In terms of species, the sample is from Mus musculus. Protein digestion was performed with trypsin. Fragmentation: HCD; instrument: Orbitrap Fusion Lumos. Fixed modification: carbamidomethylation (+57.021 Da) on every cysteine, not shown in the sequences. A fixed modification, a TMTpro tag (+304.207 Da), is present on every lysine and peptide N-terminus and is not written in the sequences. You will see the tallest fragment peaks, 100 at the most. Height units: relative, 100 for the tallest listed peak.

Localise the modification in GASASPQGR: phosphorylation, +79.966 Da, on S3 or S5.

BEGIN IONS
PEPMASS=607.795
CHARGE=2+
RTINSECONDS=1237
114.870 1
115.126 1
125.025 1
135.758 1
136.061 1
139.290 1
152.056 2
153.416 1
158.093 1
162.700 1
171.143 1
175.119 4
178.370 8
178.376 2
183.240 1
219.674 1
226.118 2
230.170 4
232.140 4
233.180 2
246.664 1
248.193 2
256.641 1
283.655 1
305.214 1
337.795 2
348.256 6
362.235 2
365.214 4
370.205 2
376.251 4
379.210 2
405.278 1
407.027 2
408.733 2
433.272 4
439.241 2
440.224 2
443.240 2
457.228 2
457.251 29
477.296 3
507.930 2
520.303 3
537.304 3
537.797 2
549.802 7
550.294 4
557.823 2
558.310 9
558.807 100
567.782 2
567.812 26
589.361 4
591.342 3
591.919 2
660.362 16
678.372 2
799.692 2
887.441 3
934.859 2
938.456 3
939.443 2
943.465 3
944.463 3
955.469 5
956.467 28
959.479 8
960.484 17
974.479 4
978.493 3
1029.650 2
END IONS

The site turns out to be S5: GASAS[Phospho]PQGR. Ion(s) b3+ at 520.303 and b4+ at 591.342: match for S5, no match for S3.

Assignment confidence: very strong, 99%
What each peak is:
ion	m/z
y1-NH3+	158.093
y1+	175.119
int(PQ)	226.118
y2+	232.140
cleaved tag	305.214
b1+	362.235
a2+	405.278
b2+	433.272
y4-H2O+	439.241
y4-NH3+	440.224
y4+	457.251
b3+	520.303
prec-H3PO4++	558.807
b4+	591.342
b5-H3PO4+	660.362